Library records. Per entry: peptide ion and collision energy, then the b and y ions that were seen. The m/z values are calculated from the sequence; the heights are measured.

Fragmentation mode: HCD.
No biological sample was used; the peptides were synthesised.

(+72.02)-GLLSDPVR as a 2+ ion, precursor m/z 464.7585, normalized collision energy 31
130.050 2 b1
175.119 33 y1
243.134 51 b2
274.187 1 y2
343.695 3 y6 2+
356.218 11 b3
371.240 100 y3
443.250 5 b4
486.267 21 y4
573.299 98 y5
655.330 2 b6
686.383 49 y6
799.467 4 y7

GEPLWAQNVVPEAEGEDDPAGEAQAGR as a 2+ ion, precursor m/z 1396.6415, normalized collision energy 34
175.119 7 y1
284.124 7 b3
502.273 7 y5
654.325 13 b6
688.337 9 y7
856.427 100 y9
971.454 16 y10
1272.545 9 y13
1698.720 41 y17

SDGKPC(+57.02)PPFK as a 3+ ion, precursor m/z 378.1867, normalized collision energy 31
147.113 100 y1
203.066 14 b2
244.647 5 y4 2+
294.181 3 y2
323.137 3 b6 2+
371.663 1 b7 2+
373.189 29 y6 2+
391.234 6 y3
437.236 8 y7 2+
465.747 18 y8 2+
485.235 1 b5
488.287 62 y4
523.260 8 y9 2+
645.266 1 b6
648.317 5 y5
745.370 67 y6
873.465 1 y7

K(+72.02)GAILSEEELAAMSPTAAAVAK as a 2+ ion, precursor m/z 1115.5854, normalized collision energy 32
147.113 49 y1
218.150 32 y2
258.145 21 b2
317.218 10 y3
329.182 95 b3
388.255 19 y4
442.266 64 b4
555.350 45 b5
607.319 9 b11 2+
708.358 2 b13 2+
728.430 20 y8
800.400 20 b15 2+
815.462 100 y9
838.414 37 y17 2+
900.467 3 b8
946.503 47 y10
1017.540 47 y11
1029.510 9 b9
1088.577 37 y12
1142.594 30 b10
1201.661 12 y13
1284.668 3 b12
1330.703 10 y14
1415.709 4 b13
1502.741 9 b14
1588.789 6 y16
1675.821 18 y17
1788.905 20 y18

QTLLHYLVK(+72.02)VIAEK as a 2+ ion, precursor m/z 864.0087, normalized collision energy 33
147.113 74 y1
230.114 52 b2
276.155 46 y2
343.198 54 b3
347.193 100 y3
456.282 10 b4
460.277 64 y4
559.345 25 y5
584.840 51 b9 2+
593.341 25 b5
634.374 12 b10 2+
636.372 39 y10 2+
749.456 13 y12 2+
756.404 26 b6
759.461 42 y6
799.979 7 y13 2+
858.529 27 y7
869.488 17 b7
968.556 84 b8
971.614 52 y8
1134.677 85 y9
1168.672 50 b9
1267.741 39 b10
1271.736 86 y10
1380.825 10 b11
1384.820 20 y11
1497.904 9 y12

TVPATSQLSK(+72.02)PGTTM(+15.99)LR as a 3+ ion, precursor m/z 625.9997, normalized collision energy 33
175.119 100 y1
201.123 71 b2
288.203 10 y2
298.176 25 b3
470.261 10 b5
620.333 80 b12 2+
851.440 30 b16 2+
1085.584 11 b10

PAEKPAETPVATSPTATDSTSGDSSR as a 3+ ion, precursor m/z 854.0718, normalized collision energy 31
169.097 15 b2
175.119 7 y1
262.147 2 b5 2+
262.151 2 y2
298.140 24 b3
349.183 19 y3
355.159 1 y7 2+
362.187 1 b7 2+
412.711 4 b8 2+
426.235 6 b4
461.237 29 b9 2+
506.713 2 y10 2+
510.772 16 b10 2+
521.231 5 y5
546.290 22 b11 2+
594.325 3 b6
596.814 3 b12 2+
608.263 11 y6
640.330 10 b13 2+
641.281 56 y13 2+
684.797 16 y14 2+
709.311 12 y7
723.367 8 b7
739.380 1 b15 2+
796.343 30 y8
824.415 40 b8
825.423 7 b17 2+
868.900 3 y18 2+
882.936 1 b18 2+
911.370 33 y9
921.468 4 b9
1012.418 49 y10
1020.536 9 b10
1083.455 29 y11
1091.573 17 b11
1184.503 18 y12
1192.621 12 b12
1279.653 12 b13
1281.555 100 y13
1368.587 12 y14
1540.672 6 y16
1548.790 1 b16